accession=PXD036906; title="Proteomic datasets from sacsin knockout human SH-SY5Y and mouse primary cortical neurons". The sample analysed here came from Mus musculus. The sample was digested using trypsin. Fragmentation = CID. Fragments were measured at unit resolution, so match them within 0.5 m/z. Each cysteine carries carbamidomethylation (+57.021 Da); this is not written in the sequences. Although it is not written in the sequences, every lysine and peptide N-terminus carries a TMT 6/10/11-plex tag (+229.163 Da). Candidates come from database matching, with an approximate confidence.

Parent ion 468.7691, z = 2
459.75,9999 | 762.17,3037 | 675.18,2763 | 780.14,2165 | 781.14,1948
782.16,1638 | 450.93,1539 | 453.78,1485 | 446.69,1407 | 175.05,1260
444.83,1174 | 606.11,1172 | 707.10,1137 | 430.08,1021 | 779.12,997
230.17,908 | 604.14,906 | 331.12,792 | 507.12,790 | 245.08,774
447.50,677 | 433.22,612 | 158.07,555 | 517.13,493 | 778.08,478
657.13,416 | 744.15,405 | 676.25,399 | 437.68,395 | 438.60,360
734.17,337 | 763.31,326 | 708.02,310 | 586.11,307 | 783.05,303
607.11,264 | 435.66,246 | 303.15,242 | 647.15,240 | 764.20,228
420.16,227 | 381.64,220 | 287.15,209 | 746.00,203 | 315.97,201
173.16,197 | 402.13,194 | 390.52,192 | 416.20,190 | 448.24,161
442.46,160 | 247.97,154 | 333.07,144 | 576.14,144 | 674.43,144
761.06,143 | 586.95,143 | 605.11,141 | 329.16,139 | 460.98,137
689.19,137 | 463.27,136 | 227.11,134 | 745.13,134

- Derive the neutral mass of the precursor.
  Evaluating 2 × (m/z − 1.00728) gives 935.524 Da.

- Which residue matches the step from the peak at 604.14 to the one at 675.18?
  Difference 71.04, in line with alanine (A) (residue mass 71.04).

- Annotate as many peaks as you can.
  459.75 is prec-H2O++ | 762.17 is b6 | 675.18 is b5 | 175.05 is y1 | 606.11 is y6 | 430.08 is b2 | 604.14 is b4 | 331.12 is b1 | 507.12 is y5 | 517.13 is b3 | 657.13 is b5-H2O | 744.15 is b6-H2O | 676.25 is b5 isotope | 763.31 is b6 isotope | 586.11 is b4-H2O | 607.11 is y6 isotope | 303.15 is a1 | 420.16 is y4 | 315.97 is y3-NH3 | 586.95 is b4-H2O isotope | 605.11 is b4 isotope | 745.13 is b6-H2O isotope

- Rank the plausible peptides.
  TVSSASR [98%]

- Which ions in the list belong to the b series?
  b1, b2, b3, b4, b5 and b6.

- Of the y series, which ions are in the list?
  y1, y4, y5 and y6.